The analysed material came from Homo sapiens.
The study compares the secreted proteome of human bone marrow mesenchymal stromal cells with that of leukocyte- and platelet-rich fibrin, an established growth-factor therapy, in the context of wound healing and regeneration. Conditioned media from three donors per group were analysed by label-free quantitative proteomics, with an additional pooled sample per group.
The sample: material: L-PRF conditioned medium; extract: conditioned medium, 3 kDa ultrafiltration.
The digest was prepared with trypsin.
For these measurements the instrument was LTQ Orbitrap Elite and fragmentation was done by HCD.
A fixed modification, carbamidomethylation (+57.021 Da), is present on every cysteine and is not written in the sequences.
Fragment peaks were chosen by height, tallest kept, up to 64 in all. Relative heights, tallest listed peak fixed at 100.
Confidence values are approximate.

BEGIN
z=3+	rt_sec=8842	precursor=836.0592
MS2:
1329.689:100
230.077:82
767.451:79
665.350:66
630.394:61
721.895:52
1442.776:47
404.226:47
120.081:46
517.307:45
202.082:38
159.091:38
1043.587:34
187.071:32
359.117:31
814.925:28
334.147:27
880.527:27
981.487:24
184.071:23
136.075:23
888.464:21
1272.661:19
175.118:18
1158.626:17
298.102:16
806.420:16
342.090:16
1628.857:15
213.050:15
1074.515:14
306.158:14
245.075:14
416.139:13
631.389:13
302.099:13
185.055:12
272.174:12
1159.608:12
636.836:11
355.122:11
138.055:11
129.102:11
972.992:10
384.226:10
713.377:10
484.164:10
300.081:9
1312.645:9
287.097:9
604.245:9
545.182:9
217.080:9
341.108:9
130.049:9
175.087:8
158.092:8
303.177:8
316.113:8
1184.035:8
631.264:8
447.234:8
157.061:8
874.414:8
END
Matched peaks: 175.12 (y1) | 303.18 (y2) | 404.23 (y3) | 517.31 (y4) | 630.39 (y5) | 767.45 (y6) | 384.23 (y6²⁺) | 880.53 (y7) | 1043.59 (y8) | 1158.63 (y9) | 1272.66 (y10) | 636.84 (y10²⁺) | 1329.69 (y11) | 665.35 (y11²⁺) | 1442.78 (y12) | 721.90 (y12²⁺) | 1628.86 (y13) | 814.93 (y13²⁺) | 888.46 (y14²⁺) | 981.49 (y16²⁺) | 1074.52 (y18²⁺) | 230.08 (b2) | 359.12 (b3) | 416.14 (b4) | 545.18 (b5) | 158.09 (y1-NH3) | 1312.65 (y11-NH3) | 713.38 (y12-NH3²⁺) | 806.42 (y13-NH3²⁺) | 972.99 (y16-NH3²⁺) | 213.05 (b2-NH3) | 341.11 (b3-H2O) | 342.09 (b3-NH3) | 202.08 (a2) | 187.07 (internal-EG) | 217.08 (internal-DE-CO) | 245.08 (internal-DE) | 287.10 (internal-GND) | 298.10 (internal-EGE-H2O) | 302.10 (internal-DEG) | 316.11 (internal-EGE) | 120.08 (Imm-F) | 136.08 (Imm-Y) | 159.09 (Imm-W)
Putative IDs:
  NDEGEGEFWLGNDYLHLLTQR: very strong
Modified residues: none; Bonds covered: 18 of 20; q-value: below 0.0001; Termini: one end was not made by the enzyme; Order taken from the database: N1-D2, G6-E7